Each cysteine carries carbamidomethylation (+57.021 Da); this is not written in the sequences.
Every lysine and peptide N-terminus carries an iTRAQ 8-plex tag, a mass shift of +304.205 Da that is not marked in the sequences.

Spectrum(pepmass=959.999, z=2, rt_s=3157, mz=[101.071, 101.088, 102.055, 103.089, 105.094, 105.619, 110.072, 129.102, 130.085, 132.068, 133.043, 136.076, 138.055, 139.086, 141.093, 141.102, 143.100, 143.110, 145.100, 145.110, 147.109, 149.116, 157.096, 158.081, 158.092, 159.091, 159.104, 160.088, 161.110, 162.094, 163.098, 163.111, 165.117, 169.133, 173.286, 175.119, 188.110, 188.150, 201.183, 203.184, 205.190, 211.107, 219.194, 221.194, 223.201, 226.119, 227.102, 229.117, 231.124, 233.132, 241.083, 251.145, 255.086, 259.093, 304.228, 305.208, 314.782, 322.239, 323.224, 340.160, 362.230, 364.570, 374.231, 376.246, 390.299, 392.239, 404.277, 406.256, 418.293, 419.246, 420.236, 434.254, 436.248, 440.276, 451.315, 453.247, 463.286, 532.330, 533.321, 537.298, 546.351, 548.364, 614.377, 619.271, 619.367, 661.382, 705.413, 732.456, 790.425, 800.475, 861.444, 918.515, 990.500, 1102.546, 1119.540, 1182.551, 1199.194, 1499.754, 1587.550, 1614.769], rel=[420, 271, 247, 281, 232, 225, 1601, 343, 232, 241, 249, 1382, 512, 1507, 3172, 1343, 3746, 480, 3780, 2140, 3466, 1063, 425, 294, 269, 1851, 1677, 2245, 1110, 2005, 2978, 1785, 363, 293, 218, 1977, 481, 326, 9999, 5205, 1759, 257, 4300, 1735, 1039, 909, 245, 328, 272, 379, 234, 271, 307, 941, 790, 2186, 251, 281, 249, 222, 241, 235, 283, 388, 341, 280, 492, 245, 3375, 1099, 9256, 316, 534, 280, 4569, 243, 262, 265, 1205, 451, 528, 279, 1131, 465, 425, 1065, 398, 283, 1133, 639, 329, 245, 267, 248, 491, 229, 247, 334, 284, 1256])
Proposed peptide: N(+0.98)LQEAEEWYK
Confidence: almost certain, 99%
PTMs: deamidation on N1
Elemental formula: C73[13C]14H131N19[15N]2O27
Share of listed intensity explained: 23%
Bonds covered: 8 of 9
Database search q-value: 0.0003
Neutral mass: 1917.983 Da
Fragment assignments: y1+ (451.315), y2+ (614.377), y9+ (1499.754), b1+ (420.236), b2+ (533.321), b3+ (661.382), b4+ (790.425), b6+ (990.500), b7+ (1119.540), a1+ (392.239), imm(Q) (101.071), imm(E) (102.055), imm(Y) (136.076), imm(W) (159.091), whole tag (305.208)

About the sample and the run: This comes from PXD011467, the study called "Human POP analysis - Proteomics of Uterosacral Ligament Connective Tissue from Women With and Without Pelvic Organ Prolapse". The sample analysed here came from Homo sapiens. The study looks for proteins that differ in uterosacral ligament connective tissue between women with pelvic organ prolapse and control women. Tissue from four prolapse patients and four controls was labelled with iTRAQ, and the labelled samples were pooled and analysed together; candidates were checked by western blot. Recorded for this sample: material: uterosacral ligament connective tissue. The proteins underwent trypsin digestion. The instrument was Q Exactive.